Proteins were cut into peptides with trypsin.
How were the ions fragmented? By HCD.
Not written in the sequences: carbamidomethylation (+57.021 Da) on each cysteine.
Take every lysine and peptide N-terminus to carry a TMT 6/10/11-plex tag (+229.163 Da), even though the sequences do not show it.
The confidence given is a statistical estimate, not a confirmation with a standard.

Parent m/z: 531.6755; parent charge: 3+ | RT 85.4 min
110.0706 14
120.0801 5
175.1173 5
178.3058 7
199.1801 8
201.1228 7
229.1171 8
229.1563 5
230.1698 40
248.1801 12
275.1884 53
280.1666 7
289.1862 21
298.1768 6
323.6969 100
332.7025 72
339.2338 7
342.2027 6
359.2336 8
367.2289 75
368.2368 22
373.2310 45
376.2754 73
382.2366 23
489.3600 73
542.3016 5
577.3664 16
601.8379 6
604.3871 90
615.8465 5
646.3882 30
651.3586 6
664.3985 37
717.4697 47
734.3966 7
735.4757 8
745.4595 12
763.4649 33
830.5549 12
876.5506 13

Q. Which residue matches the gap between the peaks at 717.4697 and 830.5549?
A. Subtraction gives 113.0852, which matches the residue mass of leucine or isoleucine (L/I) (113.0841).

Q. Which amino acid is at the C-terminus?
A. That is lysine (K).

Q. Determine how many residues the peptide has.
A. 10 residues long.

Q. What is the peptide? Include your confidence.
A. HPLSVLLDLK (99%)

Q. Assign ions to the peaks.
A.
323.6969 b4-H2O^2
604.3871 y3
367.2289 b1
376.2754 y1
489.3600 y2
332.7025 b4^2
717.4697 y4
373.2310 b5-H2O^2
230.1698 tag ion
664.3985 b4
763.4649 b5
646.3882 b4-H2O
382.2366 b5^2
289.1862 b3^2
577.3664 b3
110.0706 immonium H
876.5506 b6
745.4595 b5-H2O
830.5549 y5
229.1171 internal LD
735.4757 a5
280.1666 internal PLS-H2O
339.2338 a1
201.1228 internal LS
342.2027 internal LLD
298.1768 internal PLS